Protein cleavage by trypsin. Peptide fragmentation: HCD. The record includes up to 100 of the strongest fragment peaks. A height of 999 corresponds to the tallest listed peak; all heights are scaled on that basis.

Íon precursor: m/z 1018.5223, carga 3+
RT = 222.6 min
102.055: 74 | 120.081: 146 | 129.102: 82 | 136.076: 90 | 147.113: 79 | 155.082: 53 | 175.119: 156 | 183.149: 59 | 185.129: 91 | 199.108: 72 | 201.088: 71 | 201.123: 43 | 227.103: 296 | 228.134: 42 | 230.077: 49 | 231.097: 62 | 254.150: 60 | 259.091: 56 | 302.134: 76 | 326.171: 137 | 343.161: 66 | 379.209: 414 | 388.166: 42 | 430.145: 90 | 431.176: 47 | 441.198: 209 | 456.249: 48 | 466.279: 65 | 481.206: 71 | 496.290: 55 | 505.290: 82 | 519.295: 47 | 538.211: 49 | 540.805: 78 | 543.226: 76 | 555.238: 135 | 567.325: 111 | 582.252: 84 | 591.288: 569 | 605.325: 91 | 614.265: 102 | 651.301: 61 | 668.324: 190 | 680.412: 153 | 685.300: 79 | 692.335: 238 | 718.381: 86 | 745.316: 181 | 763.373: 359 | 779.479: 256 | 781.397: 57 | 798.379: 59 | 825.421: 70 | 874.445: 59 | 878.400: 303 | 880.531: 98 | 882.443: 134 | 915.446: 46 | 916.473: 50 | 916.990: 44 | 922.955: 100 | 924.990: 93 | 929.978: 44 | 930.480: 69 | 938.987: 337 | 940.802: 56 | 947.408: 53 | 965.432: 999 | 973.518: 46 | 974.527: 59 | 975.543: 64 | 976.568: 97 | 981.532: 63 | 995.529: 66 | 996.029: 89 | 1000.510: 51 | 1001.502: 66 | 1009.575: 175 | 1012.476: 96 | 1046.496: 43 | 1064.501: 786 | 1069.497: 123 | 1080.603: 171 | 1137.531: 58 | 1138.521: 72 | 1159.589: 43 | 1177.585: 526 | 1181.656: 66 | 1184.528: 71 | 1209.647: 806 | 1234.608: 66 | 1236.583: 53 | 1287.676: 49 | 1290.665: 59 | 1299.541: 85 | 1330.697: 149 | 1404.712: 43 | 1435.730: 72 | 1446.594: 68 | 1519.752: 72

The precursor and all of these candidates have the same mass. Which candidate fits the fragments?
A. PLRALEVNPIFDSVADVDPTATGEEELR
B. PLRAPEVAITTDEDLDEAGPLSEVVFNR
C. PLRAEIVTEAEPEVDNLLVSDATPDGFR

The answer is PLRAEIVTEAEPEVDNLLVSDATPDGFR, option C. Matched fragment ions of the b and y series: 3 for A, 1 for B and 29 for C.

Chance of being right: 0.99
Peaks accounted for: 965.432 y(9), 1209.647 b(11), 1064.501 y(10), 591.288 y(5), 1177.585 y(11), 379.209 y(3), 763.373 y(7), 938.987 b(17)++, 878.400 y(8), 227.103 int(EP), 779.479 b(7), 692.335 y(6), 441.198 int(PEVD), 668.324 int(PEVDNL), 1009.575 b(9), 1080.603 b(10), 175.119 y(1), 680.412 b(6), 120.081 immonium F, 326.171 int(PEV), 555.238 int(PEVDN), 882.443 b(16)++, 567.325 b(5), 922.955 y(17)++, 880.531 b(8), 605.325 b(11)++, 996.029 b(18)++ isotope, 718.381 b(13)++, 505.290 b(9)++, 540.805 b(10)++, 302.134 int(TEA), 102.055 immonium E, 1435.730 b(13), 1519.752 y(14), 199.108 int(TP), 201.088 int(AE), 825.421 b(15)++, 930.480 b(17)-NH3++, 343.161 int(DNL), 1181.656 a(11), 995.529 b(18)++, 231.097 int(TE), 183.149 a(2), 1290.665 y(12), 230.077 int(DN), 456.249 int(DNLL), 431.176 int(TEAE), 929.978 b(17)-H2O++, 1046.496 y(10)-H2O, 201.123 int(VT), 1404.712 y(13), 228.134 int(NL)